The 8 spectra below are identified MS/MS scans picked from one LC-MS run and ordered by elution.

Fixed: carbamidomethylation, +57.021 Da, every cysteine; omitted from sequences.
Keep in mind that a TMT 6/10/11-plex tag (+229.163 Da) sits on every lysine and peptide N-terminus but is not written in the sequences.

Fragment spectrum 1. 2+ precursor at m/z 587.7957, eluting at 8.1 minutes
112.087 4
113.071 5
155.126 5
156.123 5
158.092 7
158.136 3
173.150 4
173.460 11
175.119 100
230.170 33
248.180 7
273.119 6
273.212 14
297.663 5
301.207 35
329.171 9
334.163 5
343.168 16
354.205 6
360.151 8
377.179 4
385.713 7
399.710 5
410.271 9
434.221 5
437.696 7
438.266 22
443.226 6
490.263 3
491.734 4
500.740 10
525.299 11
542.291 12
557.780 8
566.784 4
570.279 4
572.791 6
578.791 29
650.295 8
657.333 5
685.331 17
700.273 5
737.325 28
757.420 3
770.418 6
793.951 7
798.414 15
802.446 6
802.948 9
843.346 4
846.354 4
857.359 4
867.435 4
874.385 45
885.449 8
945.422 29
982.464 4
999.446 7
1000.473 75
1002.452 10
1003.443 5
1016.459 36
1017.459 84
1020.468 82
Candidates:
1) AHSCLSDR: 0.99
Precursor error: +0.4 ppm; Share of listed intensity explained: 59%; Species: Homo sapiens
Matched peaks: [(112.087, "immonium R-NH3"), (158.092, "y1-NH3"), (175.119, "y1"), (230.170, "tag ion"), (273.119, "y2-NH3"), (273.212, "a1"), (301.207, "b1"), (334.163, "b4-H2O 2+"), (343.168, "b4 2+"), (360.151, "y3-NH3"), (377.179, "y3"), (399.710, "b5 2+"), (410.271, "a2"), (434.221, "b6-H2O 2+"), (437.696, "y7 2+"), (438.266, "b2"), (443.226, "b6 2+"), (490.263, "y4"), (491.734, "b7-H2O 2+"), (500.740, "b7 2+"), (525.299, "b3"), (578.791, "prec-H2O 2+"), (650.295, "y5"), (657.333, "a4"), (685.331, "b4"), (737.325, "y6"), (770.418, "a5"), (798.414, "b5"), (857.359, "y7-NH3"), (867.435, "b6-H2O"), (874.385, "y7"), (885.449, "b6"), (982.464, "b7-H2O"), (1000.473, "b7")]

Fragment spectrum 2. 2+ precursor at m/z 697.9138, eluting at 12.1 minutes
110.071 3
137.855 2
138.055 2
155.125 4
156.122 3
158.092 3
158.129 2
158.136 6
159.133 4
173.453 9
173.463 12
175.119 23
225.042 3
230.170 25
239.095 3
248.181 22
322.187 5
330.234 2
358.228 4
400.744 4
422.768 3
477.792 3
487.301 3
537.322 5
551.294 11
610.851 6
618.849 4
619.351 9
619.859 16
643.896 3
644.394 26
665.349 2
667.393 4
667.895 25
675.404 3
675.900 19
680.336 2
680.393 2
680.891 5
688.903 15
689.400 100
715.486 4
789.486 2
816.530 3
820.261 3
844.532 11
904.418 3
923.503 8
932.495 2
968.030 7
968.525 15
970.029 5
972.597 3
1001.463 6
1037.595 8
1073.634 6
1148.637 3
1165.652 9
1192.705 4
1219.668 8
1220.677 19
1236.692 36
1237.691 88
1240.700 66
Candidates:
1) QKEQTFR: 0.99
Precursor error: +3.4 ppm; Share of listed intensity explained: 33%; Species: Homo sapiens
Matched peaks: [(158.092, "y1-NH3"), (175.119, "y1"), (230.170, "tag ion"), (322.187, "y2"), (330.234, "a1"), (358.228, "b1"), (477.792, "b4-H2O 2+"), (537.322, "b5 2+"), (551.294, "y4"), (610.851, "b6 2+"), (680.336, "y5"), (688.903, "prec-H2O 2+"), (689.400, "prec-NH3 2+"), (715.486, "b2"), (816.530, "a3"), (844.532, "b3"), (972.597, "b4"), (1037.595, "y6"), (1073.634, "b5")]

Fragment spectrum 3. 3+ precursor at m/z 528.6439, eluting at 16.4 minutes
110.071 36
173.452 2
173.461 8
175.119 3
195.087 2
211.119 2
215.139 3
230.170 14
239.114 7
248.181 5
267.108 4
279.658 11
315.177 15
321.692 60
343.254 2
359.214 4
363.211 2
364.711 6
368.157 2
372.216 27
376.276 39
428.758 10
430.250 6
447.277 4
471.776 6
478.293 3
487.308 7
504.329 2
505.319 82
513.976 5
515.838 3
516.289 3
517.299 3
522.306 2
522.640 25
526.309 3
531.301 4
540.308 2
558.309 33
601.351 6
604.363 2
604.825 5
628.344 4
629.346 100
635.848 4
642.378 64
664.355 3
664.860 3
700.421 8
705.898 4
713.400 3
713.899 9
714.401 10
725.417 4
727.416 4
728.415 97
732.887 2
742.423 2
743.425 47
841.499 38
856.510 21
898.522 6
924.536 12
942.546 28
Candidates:
1) EAQAVLTHEK: 0.99
Precursor error: +0.9 ppm; Share of listed intensity explained: 85%; Species: Homo sapiens
Matched peaks: [(110.071, "immonium H"), (211.119, "internal TH-CO"), (215.139, "internal LT"), (230.170, "tag ion"), (239.114, "internal TH"), (267.108, "internal HE"), (321.692, "y3 2+"), (359.214, "b1"), (363.211, "y4-H2O 2+"), (368.157, "internal THE"), (372.216, "y4 2+"), (376.276, "y1"), (428.758, "y5 2+"), (430.250, "b2"), (478.293, "y6 2+"), (487.308, "y2-H2O"), (505.319, "y2"), (522.640, "prec-H2O 3+"), (531.301, "b8-H2O 2+"), (540.308, "b8 2+"), (558.309, "b3"), (601.351, "a4"), (604.825, "b9 2+"), (629.346, "b4"), (642.378, "y3"), (700.421, "a5"), (725.417, "y4-H2O"), (728.415, "b5"), (743.425, "y4"), (841.499, "b6"), (856.510, "y5"), (924.536, "b7-H2O"), (942.546, "b7")]

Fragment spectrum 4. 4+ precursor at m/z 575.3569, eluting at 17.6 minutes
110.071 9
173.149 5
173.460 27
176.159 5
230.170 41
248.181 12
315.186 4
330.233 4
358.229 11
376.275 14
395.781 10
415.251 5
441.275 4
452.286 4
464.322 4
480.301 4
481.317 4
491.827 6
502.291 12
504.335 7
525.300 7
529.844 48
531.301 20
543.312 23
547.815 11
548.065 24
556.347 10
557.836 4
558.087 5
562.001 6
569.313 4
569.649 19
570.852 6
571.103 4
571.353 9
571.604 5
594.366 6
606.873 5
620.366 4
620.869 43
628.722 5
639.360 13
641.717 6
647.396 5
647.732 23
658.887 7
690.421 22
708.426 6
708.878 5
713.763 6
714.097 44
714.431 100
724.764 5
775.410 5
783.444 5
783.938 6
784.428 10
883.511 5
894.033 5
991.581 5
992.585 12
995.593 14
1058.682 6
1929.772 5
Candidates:
1) QGPIKEEPPMKK: 0.99
Precursor error: +1.4 ppm; Share of listed intensity explained: 34%; Species: Homo sapiens
Matched peaks: [(230.170, "tag ion"), (330.233, "a1"), (358.229, "b1"), (376.275, "y1"), (415.251, "b2"), (481.317, "y4 2+"), (491.827, "b5 2+"), (529.844, "y5 2+"), (556.347, "b6 2+"), (570.852, "prec-H2O 4+"), (571.103, "prec-NH3 4+"), (571.353, "prec-NH3 4+ M+1"), (571.604, "prec-NH3 4+ M+2"), (594.366, "y6 2+"), (620.869, "b7 2+"), (628.722, "y10 3+"), (641.717, "b11 3+"), (647.732, "y11 3+"), (658.887, "y7 2+"), (783.444, "b10 2+"), (1058.682, "y5")]

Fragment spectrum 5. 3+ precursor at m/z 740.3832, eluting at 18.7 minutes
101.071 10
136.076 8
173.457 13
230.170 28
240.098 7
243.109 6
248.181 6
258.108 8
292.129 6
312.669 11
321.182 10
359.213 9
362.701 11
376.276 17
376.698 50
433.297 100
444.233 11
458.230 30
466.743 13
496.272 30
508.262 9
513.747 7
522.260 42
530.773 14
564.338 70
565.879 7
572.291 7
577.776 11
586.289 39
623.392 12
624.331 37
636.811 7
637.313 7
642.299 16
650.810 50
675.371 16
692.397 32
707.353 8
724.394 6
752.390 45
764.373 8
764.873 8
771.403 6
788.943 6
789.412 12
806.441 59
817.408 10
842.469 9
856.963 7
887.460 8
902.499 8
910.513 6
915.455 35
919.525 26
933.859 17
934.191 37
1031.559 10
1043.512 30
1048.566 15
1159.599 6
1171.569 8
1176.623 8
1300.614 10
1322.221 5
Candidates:
1) EHQQYQQELNQMGK: 0.99
Precursor error: +3.2 ppm; Share of listed intensity explained: 80%; Species: Homo sapiens
Matched peaks: [(101.071, "immonium Q"), (136.076, "immonium Y"), (230.170, "tag ion"), (240.098, "internal QE-H2O"), (243.109, "internal NQ"), (258.108, "internal QE"), (292.129, "internal QY"), (312.669, "b3 2+"), (359.213, "b1"), (376.276, "y1"), (376.698, "b4 2+"), (433.297, "y2"), (458.230, "b5 2+"), (496.272, "b2"), (513.747, "b6-NH3 2+"), (522.260, "b6 2+"), (564.338, "y3"), (577.776, "b7-NH3 2+"), (586.289, "b7 2+"), (624.331, "b3"), (642.299, "b8-NH3 2+"), (650.810, "b8 2+"), (675.371, "y4-NH3"), (692.397, "y4"), (707.353, "b9 2+"), (724.394, "a4"), (752.390, "b4"), (764.373, "b10 2+"), (764.873, "b10 2+ M+1"), (789.412, "y5-NH3"), (806.441, "y5"), (887.460, "a5"), (902.499, "y6-NH3"), (915.455, "b5"), (919.525, "y6"), (1043.512, "b6"), (1048.566, "y7"), (1159.599, "y8-NH3"), (1171.569, "b7"), (1176.623, "y8"), (1300.614, "b8")]

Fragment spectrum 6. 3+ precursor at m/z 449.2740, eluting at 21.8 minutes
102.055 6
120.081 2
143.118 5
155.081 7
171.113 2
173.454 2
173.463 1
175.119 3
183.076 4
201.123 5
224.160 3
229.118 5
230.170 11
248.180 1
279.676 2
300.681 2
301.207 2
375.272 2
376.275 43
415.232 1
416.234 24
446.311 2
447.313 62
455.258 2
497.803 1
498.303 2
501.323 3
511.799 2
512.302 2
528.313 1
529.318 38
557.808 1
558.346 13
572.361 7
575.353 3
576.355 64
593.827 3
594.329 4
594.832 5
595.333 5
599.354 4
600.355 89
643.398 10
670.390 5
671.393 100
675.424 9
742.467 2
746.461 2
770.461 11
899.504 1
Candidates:
1) ADLAAVEAK: 0.99
Precursor error: -1.3 ppm; Share of listed intensity explained: 89%; Species: Homo sapiens
Matched peaks: [(102.055, "immonium E"), (143.118, "internal AV-CO"), (171.113, "internal AV"), (201.123, "internal DL-CO"), (224.160, "y2 2+"), (229.118, "internal DL"), (230.170, "tag ion"), (279.676, "y3-H2O 2+"), (301.207, "b1"), (376.275, "y1"), (416.234, "b2"), (447.313, "y2"), (501.323, "a3"), (529.318, "b3"), (558.346, "y3-H2O"), (572.361, "a4"), (576.355, "y3"), (600.355, "b4"), (643.398, "a5"), (671.393, "b5"), (675.424, "y4"), (742.467, "a6"), (746.461, "y5"), (770.461, "b6"), (899.504, "b7")]

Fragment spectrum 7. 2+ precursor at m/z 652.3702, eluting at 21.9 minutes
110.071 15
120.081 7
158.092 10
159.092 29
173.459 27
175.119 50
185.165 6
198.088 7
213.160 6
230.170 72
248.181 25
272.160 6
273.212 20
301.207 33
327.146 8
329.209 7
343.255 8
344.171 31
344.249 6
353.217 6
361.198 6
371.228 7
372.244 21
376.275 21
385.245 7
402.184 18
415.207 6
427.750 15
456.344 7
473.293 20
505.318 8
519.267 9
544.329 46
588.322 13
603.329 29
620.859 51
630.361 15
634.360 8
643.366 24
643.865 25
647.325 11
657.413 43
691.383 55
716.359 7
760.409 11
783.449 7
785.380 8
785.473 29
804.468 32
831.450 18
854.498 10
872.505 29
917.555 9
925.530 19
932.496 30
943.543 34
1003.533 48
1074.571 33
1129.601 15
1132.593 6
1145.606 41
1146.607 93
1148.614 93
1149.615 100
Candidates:
1) AATAIQSAWR: 0.99
Precursor error: +0.9 ppm; Share of listed intensity explained: 45%; Species: Homo sapiens
Matched peaks: [(158.092, "y1-NH3"), (159.092, "immonium W"), (175.119, "y1"), (230.170, "tag ion"), (273.212, "a1"), (301.207, "b1"), (344.171, "y2-NH3"), (344.249, "a2"), (361.198, "y2"), (372.244, "b2"), (415.207, "y3-NH3"), (473.293, "b3"), (519.267, "y4"), (544.329, "b4"), (643.366, "prec-H2O 2+"), (643.865, "prec-H2O 2+ M+1"), (647.325, "y5"), (657.413, "b5"), (760.409, "y6"), (785.473, "b6"), (831.450, "y7"), (854.498, "b7-H2O"), (872.505, "b7"), (925.530, "b8-H2O"), (932.496, "y8"), (943.543, "b8"), (1003.533, "y9")]

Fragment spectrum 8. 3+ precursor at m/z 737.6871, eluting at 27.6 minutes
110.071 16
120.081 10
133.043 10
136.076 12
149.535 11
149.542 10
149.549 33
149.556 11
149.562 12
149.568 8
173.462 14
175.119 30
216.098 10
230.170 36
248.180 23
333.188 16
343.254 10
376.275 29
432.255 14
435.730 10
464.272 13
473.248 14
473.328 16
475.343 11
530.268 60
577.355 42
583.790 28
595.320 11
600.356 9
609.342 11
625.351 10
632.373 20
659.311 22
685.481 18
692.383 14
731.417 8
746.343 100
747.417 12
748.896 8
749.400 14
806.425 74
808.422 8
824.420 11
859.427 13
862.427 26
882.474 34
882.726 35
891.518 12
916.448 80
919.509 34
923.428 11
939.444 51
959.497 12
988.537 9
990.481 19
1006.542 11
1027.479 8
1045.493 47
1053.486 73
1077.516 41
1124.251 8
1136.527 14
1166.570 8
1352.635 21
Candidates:
1) FSLCSDNLEGISEGPSNR: 0.90
Precursor error: -3.7 ppm; Share of listed intensity explained: 46%; Species: Homo sapiens
Matched peaks: [(120.081, "immonium F"), (133.043, "immonium C(cam)"), (175.119, "y1"), (230.170, "tag ion"), (464.272, "b2"), (473.248, "y4"), (530.268, "y5"), (577.355, "b3"), (659.311, "y6"), (746.343, "y7"), (824.420, "b5"), (859.427, "y8"), (916.448, "y9"), (939.444, "b6"), (1027.479, "y10-H2O"), (1045.493, "y10"), (1053.486, "b7"), (1166.570, "b8"), (1352.635, "b10")]

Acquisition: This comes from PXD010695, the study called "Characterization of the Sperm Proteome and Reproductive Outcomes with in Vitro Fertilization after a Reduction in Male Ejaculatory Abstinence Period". The sample originates from Homo sapiens. Sample conditions: material: sperm from semen; clinical group: normal. Cleavage enzyme: trypsin. The fragmentation method was HCD, and the measurements were made on Orbitrap Fusion.